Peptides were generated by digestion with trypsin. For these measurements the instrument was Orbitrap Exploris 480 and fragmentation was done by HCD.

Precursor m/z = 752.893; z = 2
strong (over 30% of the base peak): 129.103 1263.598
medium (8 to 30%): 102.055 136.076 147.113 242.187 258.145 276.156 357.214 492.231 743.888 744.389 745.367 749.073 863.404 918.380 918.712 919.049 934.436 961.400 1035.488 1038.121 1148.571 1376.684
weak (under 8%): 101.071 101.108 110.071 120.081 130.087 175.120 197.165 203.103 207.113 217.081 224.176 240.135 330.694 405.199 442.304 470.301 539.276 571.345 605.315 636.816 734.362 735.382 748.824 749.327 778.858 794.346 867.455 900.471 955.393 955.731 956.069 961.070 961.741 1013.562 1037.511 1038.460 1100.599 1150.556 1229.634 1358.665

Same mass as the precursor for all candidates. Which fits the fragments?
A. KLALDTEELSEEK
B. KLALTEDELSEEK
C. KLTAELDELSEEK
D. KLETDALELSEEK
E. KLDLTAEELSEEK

Option: E; peptide: KLDLTAEELSEEK.

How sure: 99%
Explained peaks: 101.11 [a1] | 102.06 [Imm-E] | 129.10 [y1-H2O] | 130.09 [y1-NH3] | 147.11 [y1] | 217.08 [internal-SE] | 224.18 [b2-H2O] | 242.19 [b2] | 258.15 [y2-H2O] | 276.16 [y2] | 357.21 [b3] | 405.20 [y3] | 442.30 [a4] | 470.30 [b4] | 492.23 [y4] | 571.35 [b5] | 605.32 [y5] | 734.36 [y6] | 743.89 [precursor-H2O^2+] | 863.40 [y7] | 900.47 [b8] | 934.44 [y8] | 1013.56 [b9] | 1035.49 [y9] | 1148.57 [y10] | 1229.63 [b11] | 1263.60 [y11] | 1358.67 [b12] | 1376.68 [y12]